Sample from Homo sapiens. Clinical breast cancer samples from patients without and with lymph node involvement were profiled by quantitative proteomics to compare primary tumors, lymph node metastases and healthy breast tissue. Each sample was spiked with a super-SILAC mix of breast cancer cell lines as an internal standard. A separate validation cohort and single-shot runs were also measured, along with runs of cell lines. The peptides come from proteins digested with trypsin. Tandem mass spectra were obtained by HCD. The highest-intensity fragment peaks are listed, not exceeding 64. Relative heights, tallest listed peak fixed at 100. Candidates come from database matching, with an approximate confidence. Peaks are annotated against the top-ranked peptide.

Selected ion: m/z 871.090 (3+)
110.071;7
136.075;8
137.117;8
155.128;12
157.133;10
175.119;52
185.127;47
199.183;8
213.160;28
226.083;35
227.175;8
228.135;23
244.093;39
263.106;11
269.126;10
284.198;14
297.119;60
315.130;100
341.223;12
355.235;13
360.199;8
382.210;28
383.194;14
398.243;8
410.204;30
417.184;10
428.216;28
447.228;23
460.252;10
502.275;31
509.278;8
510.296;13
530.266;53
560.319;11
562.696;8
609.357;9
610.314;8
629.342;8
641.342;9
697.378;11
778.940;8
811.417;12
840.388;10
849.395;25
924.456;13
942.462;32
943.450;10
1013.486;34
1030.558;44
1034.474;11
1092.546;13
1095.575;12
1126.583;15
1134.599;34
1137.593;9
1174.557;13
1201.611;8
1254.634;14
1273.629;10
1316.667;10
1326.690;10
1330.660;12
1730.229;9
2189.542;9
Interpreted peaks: 175.119 y1 +R, 360.199 y3 +GQ, 447.228 y4 +S, 560.319 y5 +L, 697.378 y6 +H, 811.417 y7 +N, 942.462 y8 +M, 1013.486 y9 +A, 1126.583 y10 +L, 1254.634 y11 +Q, 244.093 b2 +EN, 315.130 b3 +A, 428.216 b4 +L, 924.456 y8-H2O, 226.083 b2-H2O, 297.119 b3-H2O, 410.204 b4-H2O, 509.278 b5-H2O, 840.388 b8-NH3, 157.133 int. AL-CO, 185.127 int. AL, 213.160 int. LV, 228.135 int. VQ, 284.198 int. ALV, 398.243 int. NALV, 110.071 Imm-H
Assignment: ENALVQMADANQAQLAMNHLSGQR picked at isotope +1
Confidence: 0.85
Other contenders: something else [0.15]
PTMs: none
Calculated mass: 2609.2439 Da
Bonds covered: 13 of 23
Protein: Polypyrimidine tract-binding protein 3 (PTBP3, O95758)
Observed mass: 2610.248 Da (M+1 peak)